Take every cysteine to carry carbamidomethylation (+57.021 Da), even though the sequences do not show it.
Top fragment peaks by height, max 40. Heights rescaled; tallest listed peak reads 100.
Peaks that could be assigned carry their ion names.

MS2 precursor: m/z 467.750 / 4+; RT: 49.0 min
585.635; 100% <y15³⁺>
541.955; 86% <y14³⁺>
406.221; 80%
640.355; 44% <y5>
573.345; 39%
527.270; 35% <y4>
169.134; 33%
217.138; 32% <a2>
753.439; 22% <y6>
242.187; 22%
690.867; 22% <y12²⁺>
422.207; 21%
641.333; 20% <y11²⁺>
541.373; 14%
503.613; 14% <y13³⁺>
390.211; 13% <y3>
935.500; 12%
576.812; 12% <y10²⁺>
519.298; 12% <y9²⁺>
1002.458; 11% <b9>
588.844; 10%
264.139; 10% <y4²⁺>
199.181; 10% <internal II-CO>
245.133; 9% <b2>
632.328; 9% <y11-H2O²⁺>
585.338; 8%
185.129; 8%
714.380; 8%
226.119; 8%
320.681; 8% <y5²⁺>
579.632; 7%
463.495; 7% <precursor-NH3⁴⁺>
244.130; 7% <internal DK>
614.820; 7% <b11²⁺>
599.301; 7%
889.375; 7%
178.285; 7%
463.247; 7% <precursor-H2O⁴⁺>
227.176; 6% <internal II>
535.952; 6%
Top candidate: LMDKVEN(deam)GNIILHTNR
Confidence: 98%
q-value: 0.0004; Protein's organism: Escherichia coli; Observed mass: 1866.971 Da; Stretches of unproven order: G8-N9, T14-R16

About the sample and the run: Sample: Escherichia coli. The sample: fraction: peptide SEC fraction 10. Peptides were generated by digestion with trypsin. The spectra come from Orbitrap Fusion Lumos, and fragmentation was by HCD.